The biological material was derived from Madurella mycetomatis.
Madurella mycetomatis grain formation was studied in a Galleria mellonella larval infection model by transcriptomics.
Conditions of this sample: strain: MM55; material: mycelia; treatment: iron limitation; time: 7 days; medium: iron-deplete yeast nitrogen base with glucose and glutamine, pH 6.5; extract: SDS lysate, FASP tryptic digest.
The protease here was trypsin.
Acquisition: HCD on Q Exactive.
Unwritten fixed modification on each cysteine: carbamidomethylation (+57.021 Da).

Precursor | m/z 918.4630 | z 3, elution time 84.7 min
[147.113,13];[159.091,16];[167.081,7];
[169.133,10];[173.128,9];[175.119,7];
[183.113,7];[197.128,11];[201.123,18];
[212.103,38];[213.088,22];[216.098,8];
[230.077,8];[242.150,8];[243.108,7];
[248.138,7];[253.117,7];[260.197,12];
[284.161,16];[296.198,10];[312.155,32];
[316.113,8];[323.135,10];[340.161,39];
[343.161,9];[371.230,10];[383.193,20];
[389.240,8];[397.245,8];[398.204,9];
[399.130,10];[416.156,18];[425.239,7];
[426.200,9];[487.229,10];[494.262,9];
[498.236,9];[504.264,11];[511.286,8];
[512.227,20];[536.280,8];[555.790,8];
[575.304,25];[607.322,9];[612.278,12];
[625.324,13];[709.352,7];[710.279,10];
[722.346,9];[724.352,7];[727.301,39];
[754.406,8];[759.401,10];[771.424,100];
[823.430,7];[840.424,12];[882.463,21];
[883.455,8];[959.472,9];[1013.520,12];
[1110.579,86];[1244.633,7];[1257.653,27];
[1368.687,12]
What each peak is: 147.113 (y1), 260.197 (y2), 389.240 (y3), 504.264 (y4), 575.304 (y5), 771.424 (y7), 1013.520 (y9), 1110.579 (y10), 555.790 (y10(2+)), 1257.653 (y11), 201.123 (b2), 1368.687 (b12), 371.230 (y3-18), 882.463 (y8-17), 183.113 (b2-18), 296.198 (b3-18), 397.245 (b4-18), 511.286 (b5-18), 724.352 (b7-17), 173.128 (a2), 169.133 (internal-PV-28), 197.128 (internal-PV), 212.103 (internal-NP), 213.088 (internal-PD), 216.098 (internal-TN), 230.077 (internal-ND), 242.150 (internal-IQ), 243.108 (internal-NQ), 312.155 (internal-PDV), 316.113 (internal-ADE), 340.161 (internal-PNQ), 343.161 (internal-NDI), 383.193 (internal-PVAD), 416.156 (internal-WND), 426.200 (internal-NPDV), 487.229 (internal-QFPN), 498.236 (internal-PDVW), 536.280 (internal-PNQPV), 607.322 (internal-PNQPVA), 612.278 (internal-PDVWN), 625.324 (internal-PVADEL), 727.301 (internal-PDVWND), 159.091 (W immonium)
Match: LSITNPDVWNDIQFPNQPVADELK 90%
Mods: none
Elemental formula: C124H189N31O40
Share of listed intensity explained: 80%
Backbone bonds with an ion: 11 of 23
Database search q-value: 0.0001
From protein: Eukaryotic translation initiation factor 2 subunit alpha (MMYC01_203606, A0A175W9H0)
Protein positions: 147-170
Taxon: Madurella mycetomatis
Measured neutral mass: 2752.367 Da
Order not shown by the fragments: L1-S2, I3-I12, N16-Q17, P18-V19